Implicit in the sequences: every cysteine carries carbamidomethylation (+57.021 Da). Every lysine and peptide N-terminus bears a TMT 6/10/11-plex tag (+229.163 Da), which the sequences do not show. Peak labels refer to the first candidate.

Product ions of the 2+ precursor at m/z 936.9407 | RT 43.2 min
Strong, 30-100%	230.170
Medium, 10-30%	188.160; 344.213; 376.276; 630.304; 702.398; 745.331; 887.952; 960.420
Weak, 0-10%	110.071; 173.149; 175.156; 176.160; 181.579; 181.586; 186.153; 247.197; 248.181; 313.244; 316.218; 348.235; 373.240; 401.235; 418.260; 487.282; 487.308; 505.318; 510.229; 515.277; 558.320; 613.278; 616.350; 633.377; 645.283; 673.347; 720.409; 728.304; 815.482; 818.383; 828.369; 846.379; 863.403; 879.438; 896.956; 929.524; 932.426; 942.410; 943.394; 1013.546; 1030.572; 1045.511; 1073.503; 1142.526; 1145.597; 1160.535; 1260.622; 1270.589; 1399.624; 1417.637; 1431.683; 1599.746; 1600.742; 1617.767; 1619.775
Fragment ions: 376.276 is y1 +K, 505.318 is y2 +E, 633.377 is y3 +Q, 344.213 is b1 +N, 401.235 is b2 +G, 515.277 is b3 +N, 630.304 is b4 +D, 745.331 is b5 +D, 846.379 is b6 +T, 960.420 is b7 +N, 1073.503 is b8 +L, 487.308 is y2-H2O, 616.350 is y3-NH3, 702.398 is y4-H3PO4, 815.482 is y5-H3PO4, 929.524 is y6-H3PO4, 1030.572 is y7-H3PO4, 1145.597 is y8-H3PO4, 1260.622 is y9-H3PO4, 1431.683 is y11-H3PO4, 613.278 is b4-NH3, 728.304 is b5-NH3, 828.369 is b6-H2O, 942.410 is b7-H2O, 943.394 is b7-NH3, 1142.526 is b9-H3PO4, 1270.589 is b10-H3PO4, 1399.624 is b11-H3PO4, 316.218 is a1, 373.240 is a2, 487.282 is a3, 818.383 is a6, 932.426 is a7, 1045.511 is a8, 887.952 is parent-H3PO4++, 230.170 is cleaved tag
Matches:
1. NGNDDTNLS(+79.97)QEK | very strong, 99%
Chemical formula: C67[13C]8H124N19[15N]2O32P
Matched intensity: 77%
Bond coverage: 11 of 11
Taxon: Plasmodium falciparum
Precursor neutral mass: 1871.867 Da

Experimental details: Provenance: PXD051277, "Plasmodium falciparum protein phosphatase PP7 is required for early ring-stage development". In terms of species, the sample is from Plasmodium falciparum 3D7. Sample details: strain: 3D7 DiCre PP7-HA:loxP; material: schizonts (saponin-lysed parasite pellet); medium: RPMI 1640 with Albumax II in human erythrocytes; extract: SMOAC phosphopeptide enrichment, basic reversed-phase fractionation; tmt channels: vehicle (DMSO) vs rapamycin-induced PP7 disruption, 5 each; fraction: fraction 4. Enzyme used for proteolysis: trypsin. Instrument = Orbitrap Eclipse; fragmentation = HCD.